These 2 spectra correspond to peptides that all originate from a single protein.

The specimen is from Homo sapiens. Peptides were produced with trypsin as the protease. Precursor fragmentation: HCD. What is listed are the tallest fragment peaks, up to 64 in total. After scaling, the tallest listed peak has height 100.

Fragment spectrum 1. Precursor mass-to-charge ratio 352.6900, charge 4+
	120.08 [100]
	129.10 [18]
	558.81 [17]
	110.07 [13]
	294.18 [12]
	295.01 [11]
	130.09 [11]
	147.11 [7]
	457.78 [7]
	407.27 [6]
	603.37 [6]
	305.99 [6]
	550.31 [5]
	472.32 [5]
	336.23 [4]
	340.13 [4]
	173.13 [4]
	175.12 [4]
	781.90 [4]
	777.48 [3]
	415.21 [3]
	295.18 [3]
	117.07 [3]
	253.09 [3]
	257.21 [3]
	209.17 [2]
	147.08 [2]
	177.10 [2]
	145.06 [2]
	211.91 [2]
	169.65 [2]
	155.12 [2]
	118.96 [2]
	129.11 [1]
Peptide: FGSSDHLEKLFK (prob. 99%)
Ions assigned: 110.07 Imm-H; 117.07 internal-GS-CO; 120.08 Imm-F; 129.10 y1-H2O; 130.09 y1-NH3; 145.06 internal-GS; 147.11 y1; 177.10 a2; 253.09 internal-DH; 294.18 y2; 340.13 internal-SDH; 407.27 y3; 457.78 y7 2+; 558.81 y9 2+

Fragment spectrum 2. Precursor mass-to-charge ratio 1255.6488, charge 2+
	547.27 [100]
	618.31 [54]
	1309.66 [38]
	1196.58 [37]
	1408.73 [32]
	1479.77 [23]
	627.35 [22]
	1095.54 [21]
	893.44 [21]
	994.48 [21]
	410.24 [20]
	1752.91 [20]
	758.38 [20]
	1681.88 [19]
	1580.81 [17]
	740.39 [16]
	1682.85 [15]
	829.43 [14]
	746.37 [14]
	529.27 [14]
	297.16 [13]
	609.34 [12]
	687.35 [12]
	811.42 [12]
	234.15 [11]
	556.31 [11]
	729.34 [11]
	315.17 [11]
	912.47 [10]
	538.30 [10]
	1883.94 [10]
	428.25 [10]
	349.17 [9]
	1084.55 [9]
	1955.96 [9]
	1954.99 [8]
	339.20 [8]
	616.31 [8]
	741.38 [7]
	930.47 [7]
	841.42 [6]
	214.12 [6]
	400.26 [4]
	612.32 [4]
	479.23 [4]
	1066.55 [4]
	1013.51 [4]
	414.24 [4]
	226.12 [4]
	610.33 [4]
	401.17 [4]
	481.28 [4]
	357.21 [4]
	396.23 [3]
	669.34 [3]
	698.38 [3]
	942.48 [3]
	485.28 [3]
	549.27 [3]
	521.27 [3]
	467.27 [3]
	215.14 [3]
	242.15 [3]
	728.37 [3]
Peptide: AAATLQAMATTAVLTTTFQAPTDSK (prob. 99%)
Ions assigned: 214.12 b3; 215.14 internal-TL; 234.15 y2; 242.15 internal-LQ; 297.16 b4-H2O; 315.17 b4; 349.17 y3; 357.21 internal-AATL; 400.26 a5; 401.17 internal-PTDS; 410.24 b5-H2O; 414.24 internal-ATLQ; 428.25 b5; 529.27 y5-H2O; 538.30 b6-H2O; 547.27 y5; 556.31 b6; 609.34 b7-H2O; 618.31 y6; 627.35 b7; 729.34 y7-NH3; 740.39 y14 2+; 746.37 y7; 758.38 b8; 811.42 b9-H2O; 829.43 b9; 893.44 y8; 912.47 b10-H2O; 930.47 b10; 942.48 y18 2+; 994.48 y9; 1013.51 b11-H2O; 1084.55 b12-H2O; 1095.54 y10; 1196.58 y11; 1309.66 y12; 1408.73 y13; 1479.77 y14; 1580.81 y15; 1681.88 y16; 1752.91 y17; 1883.94 y18; 1954.99 y19

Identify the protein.
MANSC domain-containing protein 1 (MANSC1, Q9H8J5).

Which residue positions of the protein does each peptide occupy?
FGSSDHLEKLFK (176-187), AAATLQAMATTAVLTTTFQAPTDSK (290-314).

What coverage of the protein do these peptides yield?
9% of the sequence (37 out of 431 residues).